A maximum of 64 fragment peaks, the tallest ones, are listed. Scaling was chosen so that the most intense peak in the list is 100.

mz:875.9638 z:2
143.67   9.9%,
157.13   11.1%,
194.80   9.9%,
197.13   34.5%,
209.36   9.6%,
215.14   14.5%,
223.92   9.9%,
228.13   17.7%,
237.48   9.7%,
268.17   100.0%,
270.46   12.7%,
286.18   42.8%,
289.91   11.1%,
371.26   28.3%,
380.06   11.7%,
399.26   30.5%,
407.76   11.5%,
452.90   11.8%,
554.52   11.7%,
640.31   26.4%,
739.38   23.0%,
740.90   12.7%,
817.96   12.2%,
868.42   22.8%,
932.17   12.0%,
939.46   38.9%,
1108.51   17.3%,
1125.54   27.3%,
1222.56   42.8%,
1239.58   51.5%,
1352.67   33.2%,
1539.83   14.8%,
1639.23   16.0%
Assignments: 640.31 [y5] | 739.38 [y6 +V] | 868.42 [y7 +E] | 939.46 [y8 +A] | 1125.54 [y9 +W] | 1239.58 [y10 +N] | 1352.67 [y11 +I] | 215.14 [b2 +IT] | 286.18 [b3 +A] | 399.26 [b4 +I] | 1108.51 [y9-NH3] | 1222.56 [y10-NH3] | 197.13 [b2-H2O] | 268.17 [b3-H2O] | 371.26 [a4] | 228.13 [int(IN)]
ID: ITAIINWAEVNNQHK [very strong]
Modified residues: none | Theoretical neutral mass: 1749.9162 Da | Mass error: -1.8 ppm | Explained intensity: 74% | Bonds covered: 9 of 14 | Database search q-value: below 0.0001 | Protein match: GTP cyclohydrolase (Fjoh_2421, A5FH77) | Residues: 70-84 | Taxon: Flavobacterium johnsoniae | Order taken from the database: I1-T2, N11-K15

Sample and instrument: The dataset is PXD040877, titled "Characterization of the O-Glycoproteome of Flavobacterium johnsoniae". The sample under study is from Flavobacterium johnsoniae UW101. Digestion enzyme: trypsin. Instrument used: Orbitrap Fusion Lumos.